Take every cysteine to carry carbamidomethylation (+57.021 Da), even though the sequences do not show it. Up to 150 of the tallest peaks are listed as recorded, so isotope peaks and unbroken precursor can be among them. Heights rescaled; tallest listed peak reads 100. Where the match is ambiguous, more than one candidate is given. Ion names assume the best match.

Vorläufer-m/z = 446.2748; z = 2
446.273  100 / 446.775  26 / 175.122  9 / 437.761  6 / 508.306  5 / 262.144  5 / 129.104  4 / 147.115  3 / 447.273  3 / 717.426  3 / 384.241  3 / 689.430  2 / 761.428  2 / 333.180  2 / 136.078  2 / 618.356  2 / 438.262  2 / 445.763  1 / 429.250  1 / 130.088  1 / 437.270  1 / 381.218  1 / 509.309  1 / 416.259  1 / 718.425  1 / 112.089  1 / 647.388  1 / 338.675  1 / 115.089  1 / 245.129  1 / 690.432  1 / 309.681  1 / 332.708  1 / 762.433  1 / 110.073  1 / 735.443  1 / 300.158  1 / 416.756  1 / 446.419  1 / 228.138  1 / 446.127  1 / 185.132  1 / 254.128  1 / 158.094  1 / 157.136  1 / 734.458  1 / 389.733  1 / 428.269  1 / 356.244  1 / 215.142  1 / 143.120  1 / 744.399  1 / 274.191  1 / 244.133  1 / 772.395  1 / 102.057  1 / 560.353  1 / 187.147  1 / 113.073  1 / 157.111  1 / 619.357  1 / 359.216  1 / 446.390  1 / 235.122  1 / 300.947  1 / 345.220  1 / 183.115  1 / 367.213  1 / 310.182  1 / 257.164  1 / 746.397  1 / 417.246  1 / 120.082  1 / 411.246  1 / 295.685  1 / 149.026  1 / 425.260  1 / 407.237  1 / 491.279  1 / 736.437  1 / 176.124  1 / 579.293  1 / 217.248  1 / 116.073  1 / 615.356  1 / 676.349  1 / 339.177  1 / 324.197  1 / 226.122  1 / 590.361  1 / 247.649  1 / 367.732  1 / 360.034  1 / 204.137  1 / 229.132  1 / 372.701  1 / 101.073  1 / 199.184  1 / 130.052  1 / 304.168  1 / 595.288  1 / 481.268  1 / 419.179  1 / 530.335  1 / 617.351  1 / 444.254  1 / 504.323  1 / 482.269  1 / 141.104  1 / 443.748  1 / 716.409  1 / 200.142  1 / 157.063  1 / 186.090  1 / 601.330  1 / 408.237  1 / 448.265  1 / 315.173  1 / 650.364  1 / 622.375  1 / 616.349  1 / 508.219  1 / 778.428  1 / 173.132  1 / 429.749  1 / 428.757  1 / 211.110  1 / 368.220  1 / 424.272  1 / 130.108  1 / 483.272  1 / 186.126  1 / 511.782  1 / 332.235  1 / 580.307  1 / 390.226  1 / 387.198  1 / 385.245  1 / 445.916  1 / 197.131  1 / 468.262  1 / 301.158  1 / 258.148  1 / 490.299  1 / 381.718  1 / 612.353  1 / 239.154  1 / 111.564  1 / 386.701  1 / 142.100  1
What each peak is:
  175.122 y1 +R
  274.191 y2 +V
  508.306 y4 +PH
  332.708 y5²⁺ +R
  389.733 y6²⁺ +N
  228.138 b2 +IN
  384.241 b3 +R
  618.356 b5 +PH
  309.681 b5²⁺
  717.426 b6 +V
  359.216 b6²⁺
  157.111 y1-H2O
  158.094 y1-NH3
  257.164 y2-NH3
  490.299 y4-H2O
  491.279 y4-NH3
  647.388 y5-NH3
  324.197 y5-NH3²⁺
  761.428 y6-NH3
  381.218 y6-NH3²⁺
  211.110 b2-NH3
  367.213 b3-NH3
  601.330 b5-NH3
  200.142 a2
  356.244 a3
  590.361 a5
  689.430 a6
  437.270 precursor-H2O²⁺
  437.761 precursor-NH3²⁺
  446.273 precursor²⁺
  235.122 PH internal
  110.073 immonium H
  112.089 immonium R-NH3
  176.124 y1 M+1
  310.182 b5²⁺ M+1
  381.718 y6-NH3²⁺ M+1
  385.245 b3 M+1
  438.262 precursor-NH3²⁺ M+1
  446.775 precursor²⁺ M+1
  447.273 precursor²⁺ M+2
  509.309 y4 M+1
  619.357 b5 M+1
  690.432 a6 M+1
  718.425 b6 M+1
  762.433 y6-NH3 M+1
Leading candidate: INRPHVR
Certainty: very high
Chemical formula: C38H66N16O9; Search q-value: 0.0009; Protein match: 1,4-dihydroxy-2-naphthoyl-CoA synthase (menB, A0A1D2LP08); Protein positions: 28-34

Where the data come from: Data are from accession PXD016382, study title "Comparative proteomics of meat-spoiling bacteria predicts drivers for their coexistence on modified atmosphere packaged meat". Sample conditions: material: bacterial cells; medium: meat simulation medium; time: exponential growth phase. The digest was prepared with trypsin. Fragmentation was carried out by HCD, with Q Exactive HF-X as the instrument.